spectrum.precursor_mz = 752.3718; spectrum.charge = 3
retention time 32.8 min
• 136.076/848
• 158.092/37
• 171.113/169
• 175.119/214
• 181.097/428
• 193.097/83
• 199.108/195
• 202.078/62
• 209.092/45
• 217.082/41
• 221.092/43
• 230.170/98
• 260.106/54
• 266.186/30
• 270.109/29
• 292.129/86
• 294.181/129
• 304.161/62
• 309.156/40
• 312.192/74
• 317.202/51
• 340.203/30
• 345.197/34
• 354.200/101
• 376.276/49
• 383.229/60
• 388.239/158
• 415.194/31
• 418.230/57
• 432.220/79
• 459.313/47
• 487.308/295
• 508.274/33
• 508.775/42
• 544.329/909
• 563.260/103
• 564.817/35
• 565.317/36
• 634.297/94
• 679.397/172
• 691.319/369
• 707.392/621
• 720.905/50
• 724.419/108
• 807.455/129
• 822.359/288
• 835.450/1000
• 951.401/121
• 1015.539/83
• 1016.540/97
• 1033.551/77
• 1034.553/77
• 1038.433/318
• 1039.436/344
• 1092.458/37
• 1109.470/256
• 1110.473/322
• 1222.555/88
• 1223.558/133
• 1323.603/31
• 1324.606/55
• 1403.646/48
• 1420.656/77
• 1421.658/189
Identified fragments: immonium Y = 136.076, y1-NH3 = 158.092, AV internal = 171.113, y1 = 175.119, PT-H2O internal = 181.097, GY-CO internal = 193.097, PT internal = 199.108, SE internal = 217.082, GY internal = 221.092, intact tag = 230.170, MQ internal = 260.106, YQ internal = 292.129, PTL-H2O internal = 294.181, y2 = 304.161, PTL internal = 312.192, b1 = 317.202, PTLA internal = 383.229, b2 = 388.239, y3-NH3 = 415.194, y3 = 432.220, a3 = 459.313, b3 = 487.308, b4 = 544.329, y4 = 563.260, y5 = 634.297, a5 = 679.397, y6 = 691.319, b5 = 707.392, a6 = 807.455, y7 = 822.359, b6 = 835.450, y8 = 951.401, b8-H2O = 1015.539, b8-H2O iso1 = 1016.540, b8 = 1033.551, b8 iso1 = 1034.553, y9 = 1038.433, y9 iso1 = 1039.436, y10 = 1109.470, y10 iso1 = 1110.473, y11 = 1222.555, y12 = 1323.603, y13 = 1420.656
Putative peptide: (tmt)-SAVGYQPTLASEMGAMQER
Confidence: 0.99
Alternatives: nothing close
PTMs: a TMT 6/10/11-plex tag on the N-terminus
Matched intensity: 88%
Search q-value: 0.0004
Precursor neutral mass: 2254.094 Da
Termini: one end was not made by the enzyme
Order not shown by the fragments: none

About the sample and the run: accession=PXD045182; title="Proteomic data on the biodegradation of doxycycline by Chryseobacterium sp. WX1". In terms of species, the sample is from Chryseobacterium sp. P567. Conditions of this sample: strain: WX1; material: cells; time: 24 h; medium: doxycycline degradation medium. The proteins underwent trypsin digestion. Instrument used: Orbitrap Exploris 480. Fragmentation used: HCD.